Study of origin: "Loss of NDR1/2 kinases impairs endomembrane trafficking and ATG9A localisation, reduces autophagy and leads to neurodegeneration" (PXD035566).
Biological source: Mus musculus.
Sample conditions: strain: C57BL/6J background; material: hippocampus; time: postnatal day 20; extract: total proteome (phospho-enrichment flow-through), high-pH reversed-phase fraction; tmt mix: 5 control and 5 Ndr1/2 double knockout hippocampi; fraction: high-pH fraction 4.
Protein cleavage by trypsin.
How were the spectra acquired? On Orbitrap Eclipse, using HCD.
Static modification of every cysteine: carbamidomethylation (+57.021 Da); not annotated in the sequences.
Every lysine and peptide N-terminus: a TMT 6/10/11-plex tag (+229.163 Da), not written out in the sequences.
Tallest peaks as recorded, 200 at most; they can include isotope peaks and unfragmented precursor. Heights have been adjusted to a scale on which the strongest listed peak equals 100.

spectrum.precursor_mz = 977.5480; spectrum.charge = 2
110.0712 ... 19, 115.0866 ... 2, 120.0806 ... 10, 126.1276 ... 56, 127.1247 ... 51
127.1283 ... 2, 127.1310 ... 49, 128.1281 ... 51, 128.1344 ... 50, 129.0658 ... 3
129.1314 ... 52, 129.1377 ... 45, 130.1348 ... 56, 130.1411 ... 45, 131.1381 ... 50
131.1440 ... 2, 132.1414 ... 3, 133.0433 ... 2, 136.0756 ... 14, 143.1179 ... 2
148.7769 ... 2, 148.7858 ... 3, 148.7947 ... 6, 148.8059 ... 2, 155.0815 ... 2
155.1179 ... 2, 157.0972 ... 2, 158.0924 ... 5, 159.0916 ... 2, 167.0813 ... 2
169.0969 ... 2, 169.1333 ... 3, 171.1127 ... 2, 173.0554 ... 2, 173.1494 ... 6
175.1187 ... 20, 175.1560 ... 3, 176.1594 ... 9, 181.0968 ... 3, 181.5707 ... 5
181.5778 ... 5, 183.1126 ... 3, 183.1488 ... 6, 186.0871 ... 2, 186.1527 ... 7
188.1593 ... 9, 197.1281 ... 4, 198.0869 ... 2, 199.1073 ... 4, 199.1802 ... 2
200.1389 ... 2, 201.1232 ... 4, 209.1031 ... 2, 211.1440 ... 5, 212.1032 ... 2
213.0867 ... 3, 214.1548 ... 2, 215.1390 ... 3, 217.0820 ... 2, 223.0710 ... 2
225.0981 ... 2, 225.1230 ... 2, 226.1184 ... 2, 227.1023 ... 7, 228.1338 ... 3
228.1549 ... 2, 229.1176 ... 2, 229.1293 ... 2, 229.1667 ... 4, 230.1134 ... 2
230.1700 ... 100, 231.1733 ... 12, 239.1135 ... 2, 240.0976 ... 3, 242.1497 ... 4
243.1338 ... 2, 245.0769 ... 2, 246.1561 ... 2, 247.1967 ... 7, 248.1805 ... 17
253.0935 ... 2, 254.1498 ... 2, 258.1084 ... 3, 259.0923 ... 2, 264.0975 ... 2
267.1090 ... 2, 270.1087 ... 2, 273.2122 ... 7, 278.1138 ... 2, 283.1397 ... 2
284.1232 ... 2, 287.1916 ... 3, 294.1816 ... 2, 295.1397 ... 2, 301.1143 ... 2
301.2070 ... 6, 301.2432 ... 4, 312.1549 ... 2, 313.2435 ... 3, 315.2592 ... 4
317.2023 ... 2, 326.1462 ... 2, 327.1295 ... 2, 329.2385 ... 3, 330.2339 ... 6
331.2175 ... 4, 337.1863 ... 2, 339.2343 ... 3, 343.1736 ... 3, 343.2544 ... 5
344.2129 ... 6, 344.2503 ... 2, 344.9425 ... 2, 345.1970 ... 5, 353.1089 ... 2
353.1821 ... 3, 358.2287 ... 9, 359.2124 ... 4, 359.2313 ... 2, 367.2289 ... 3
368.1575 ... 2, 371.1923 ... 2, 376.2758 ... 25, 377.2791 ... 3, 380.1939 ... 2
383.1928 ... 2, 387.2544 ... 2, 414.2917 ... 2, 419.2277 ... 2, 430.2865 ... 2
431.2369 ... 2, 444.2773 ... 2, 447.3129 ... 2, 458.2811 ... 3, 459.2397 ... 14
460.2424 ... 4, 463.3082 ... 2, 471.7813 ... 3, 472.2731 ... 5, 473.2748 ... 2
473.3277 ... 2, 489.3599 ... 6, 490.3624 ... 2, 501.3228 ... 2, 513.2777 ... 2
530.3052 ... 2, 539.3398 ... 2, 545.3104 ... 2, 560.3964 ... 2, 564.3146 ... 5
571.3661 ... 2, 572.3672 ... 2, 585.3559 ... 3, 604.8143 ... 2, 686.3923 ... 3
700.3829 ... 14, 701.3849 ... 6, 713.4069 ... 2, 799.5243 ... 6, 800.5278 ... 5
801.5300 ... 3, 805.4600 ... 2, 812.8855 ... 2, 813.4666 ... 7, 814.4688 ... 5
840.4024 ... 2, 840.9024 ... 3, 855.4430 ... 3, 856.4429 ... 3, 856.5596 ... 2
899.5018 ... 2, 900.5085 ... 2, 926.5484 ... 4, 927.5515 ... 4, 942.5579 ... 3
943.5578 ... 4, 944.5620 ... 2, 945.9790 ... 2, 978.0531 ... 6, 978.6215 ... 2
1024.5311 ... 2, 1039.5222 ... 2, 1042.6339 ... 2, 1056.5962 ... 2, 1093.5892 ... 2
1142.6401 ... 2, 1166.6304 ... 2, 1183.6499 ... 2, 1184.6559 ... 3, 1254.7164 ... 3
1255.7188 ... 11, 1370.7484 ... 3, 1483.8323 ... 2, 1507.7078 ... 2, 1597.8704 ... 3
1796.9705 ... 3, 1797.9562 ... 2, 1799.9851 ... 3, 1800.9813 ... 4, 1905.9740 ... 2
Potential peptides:
#1 QNLDLLEQLQVANAR (99%)
Elemental formula: C81[13C]4H145N24[15N]O27
Calculated mass: 1953.0846 Da
Share of listed intensity explained: 58%
Bonds covered: 12 of 14
Protein: TBC1 domain family member 1 (Tbc1d1, Q60949)
Taxon: Mus musculus
Identified fragments: 126.1276 reporter; 127.1247 reporter; 127.1283 reporter; 127.1310 reporter; 128.1281 reporter; 128.1344 reporter; 129.1314 reporter; 129.1377 reporter; 130.1348 reporter; 130.1411 reporter; 131.1381 reporter; 131.1440 reporter; 132.1414 reporter isotope; 158.0924 y1-NH3; 175.1187 y1; 229.1293 y2-NH3; 230.1700 cleaved tag; 231.1733 cleaved tag isotope; 246.1561 y2; 330.2339 a1; 343.1736 y3-NH3; 358.2287 b1; 359.2313 b1 isotope; 431.2369 y4; 444.2773 a2; 472.2731 b2; 473.2748 b2 isotope; 513.2777 y5-NH3; 530.3052 y5; 585.3559 b3; 700.3829 b4; 701.3849 b4 isotope; 813.4666 b5; 814.4688 b5 isotope; 899.5018 y8; 900.5085 y8 isotope; 926.5484 b6; 927.5515 b6 isotope; 1166.6304 b8-NH3; 1183.6499 b8; 1184.6559 b8 isotope; 1254.7164 y11